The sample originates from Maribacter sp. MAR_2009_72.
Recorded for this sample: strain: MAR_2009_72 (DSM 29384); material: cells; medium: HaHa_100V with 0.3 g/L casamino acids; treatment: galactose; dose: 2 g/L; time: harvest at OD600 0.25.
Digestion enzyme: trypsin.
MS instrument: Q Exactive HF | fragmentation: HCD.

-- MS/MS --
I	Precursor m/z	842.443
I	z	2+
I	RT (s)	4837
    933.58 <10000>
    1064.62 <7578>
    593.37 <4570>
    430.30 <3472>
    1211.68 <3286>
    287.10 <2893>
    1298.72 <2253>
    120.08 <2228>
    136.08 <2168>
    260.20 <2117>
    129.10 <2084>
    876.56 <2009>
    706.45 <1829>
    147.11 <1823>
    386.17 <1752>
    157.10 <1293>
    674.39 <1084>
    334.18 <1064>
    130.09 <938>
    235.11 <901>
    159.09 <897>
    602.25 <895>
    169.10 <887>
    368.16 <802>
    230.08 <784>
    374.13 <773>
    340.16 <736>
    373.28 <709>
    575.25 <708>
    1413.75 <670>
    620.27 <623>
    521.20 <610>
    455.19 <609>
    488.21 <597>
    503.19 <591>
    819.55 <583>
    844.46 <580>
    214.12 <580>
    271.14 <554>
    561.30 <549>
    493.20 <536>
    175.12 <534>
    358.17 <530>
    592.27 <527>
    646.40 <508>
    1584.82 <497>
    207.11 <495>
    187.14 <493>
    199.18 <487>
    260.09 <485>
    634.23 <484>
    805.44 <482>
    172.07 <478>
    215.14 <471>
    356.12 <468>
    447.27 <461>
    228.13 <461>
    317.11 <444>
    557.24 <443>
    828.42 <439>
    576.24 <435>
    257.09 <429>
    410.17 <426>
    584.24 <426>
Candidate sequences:
#1 VGGGDSFMGGLIYGLLK | 99%
Monoisotopic mass: 1682.8702 Da | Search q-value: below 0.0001 | Precursor neutral mass: 1682.871 Da | Stretches of unproven order: G10-L11
Marked peaks: 120.08 (imm(F)), 129.10 (a2), 130.09 (y1-NH3), 136.08 (imm(Y)), 147.11 (y1), 157.10 (b2), 172.07 (internal GGG), 207.11 (internal SF-CO), 214.12 (b3), 228.13 (internal GGL), 230.08 (internal GGD), 235.11 (internal SF), 260.09 (internal GDS), 260.20 (y2), 271.14 (b4), 287.10 (internal GGGD), 317.11 (internal GGDS), 334.18 (internal IYG), 358.17 (a5), 368.16 (b5-H2O), 373.28 (y3), 386.17 (b5), 430.30 (y4), 455.19 (b6-H2O), 592.27 (a7), 593.37 (y5), 602.25 (b7-H2O), 620.27 (b7), 706.45 (y6), 876.56 (y8), 933.58 (y9), 1064.62 (y10), 1211.68 (y11), 1298.72 (y12), 1413.75 (y13), 1584.82 (y16)